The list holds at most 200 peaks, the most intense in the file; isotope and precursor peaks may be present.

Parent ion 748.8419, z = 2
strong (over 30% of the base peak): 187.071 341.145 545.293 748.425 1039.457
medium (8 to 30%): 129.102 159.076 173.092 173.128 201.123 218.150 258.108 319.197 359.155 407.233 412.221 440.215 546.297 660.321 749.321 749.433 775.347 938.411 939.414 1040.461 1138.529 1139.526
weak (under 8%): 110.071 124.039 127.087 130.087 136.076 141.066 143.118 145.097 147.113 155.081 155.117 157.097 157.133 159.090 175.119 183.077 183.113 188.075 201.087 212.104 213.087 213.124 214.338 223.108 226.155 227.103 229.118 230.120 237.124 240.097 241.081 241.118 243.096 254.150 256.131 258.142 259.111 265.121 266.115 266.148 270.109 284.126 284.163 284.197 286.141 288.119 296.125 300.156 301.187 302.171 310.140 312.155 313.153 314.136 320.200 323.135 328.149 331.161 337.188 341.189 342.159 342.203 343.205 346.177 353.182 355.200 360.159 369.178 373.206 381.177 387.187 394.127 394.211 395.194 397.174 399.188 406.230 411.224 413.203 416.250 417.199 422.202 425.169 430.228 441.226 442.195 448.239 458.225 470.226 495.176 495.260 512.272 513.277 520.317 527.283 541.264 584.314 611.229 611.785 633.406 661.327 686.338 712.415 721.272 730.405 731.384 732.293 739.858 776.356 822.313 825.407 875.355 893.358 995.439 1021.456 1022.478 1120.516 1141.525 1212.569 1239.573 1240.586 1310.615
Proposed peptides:
1) GEATVTYDDPETAK, probability 0.99
Precursor mass error: +0.9 ppm
From protein: RNA-binding protein cabeza-like (DPMN_001584, A0A9D4RT09)
Location: 309-322
Taxon: Dreissena polymorpha
Observed mass: 1495.669 Da
Assignments: 129.102 -> y1-H2O | 130.087 -> y1-NH3 | 136.076 -> immonium Y | 145.097 -> int. AT-CO | 147.113 -> y1 | 155.081 -> int. AT-H2O | 159.076 -> a2 | 173.092 -> int. AT | 183.077 -> int. EA-H2O | 187.071 -> b2 | 188.075 -> b2 13C | 201.087 -> int. EA | 201.123 -> y2-NH3 | 213.087 -> int. DP | 218.150 -> y2 | 227.103 -> int. PE | 240.097 -> b3-H2O | 258.108 -> b3 | 259.111 -> b3 13C | 301.187 -> y3-H2O | 302.171 -> y3-NH3 | 310.140 -> int. PET-H2O | 319.197 -> y3 | 320.200 -> y3 13C | 328.149 -> int. PET | 331.161 -> a4 | 341.145 -> b4-H2O | 359.155 -> b4 | 360.159 -> b4 13C | 373.206 -> int. ATVT | 394.127 -> int. YDD | 399.188 -> int. PETA | 430.228 -> y4-H2O | 440.215 -> b5-H2O | 448.239 -> y4 | 458.225 -> b5 | 527.283 -> y5-H2O | 541.264 -> b6-H2O | 545.293 -> y5 | 546.297 -> y5 13C | 660.321 -> y6 | 661.327 -> y6 13C | 775.347 -> y7 | 776.356 -> y7 13C | 938.411 -> y8 | 939.414 -> y8 13C | 1021.456 -> y9-H2O | 1039.457 -> y9 | 1040.461 -> y9 13C | 1120.516 -> y10-H2O | 1138.529 -> y10 | 1139.526 -> y10 13C | 1239.573 -> y11 | 1240.586 -> y11 13C | 1310.615 -> y12

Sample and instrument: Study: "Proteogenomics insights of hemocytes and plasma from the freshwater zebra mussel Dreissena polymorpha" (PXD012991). The sample is from Dreissena polymorpha. Proteogenomic study of zebra mussel hemolymph combining RNA-seq-derived protein databases with shotgun proteomics to discover immune proteins in hemocytes and plasma. Four hemolymph-derived protein samples were analysed. The proteins were cleaved with trypsin. Instrument of acquisition: Q Exactive.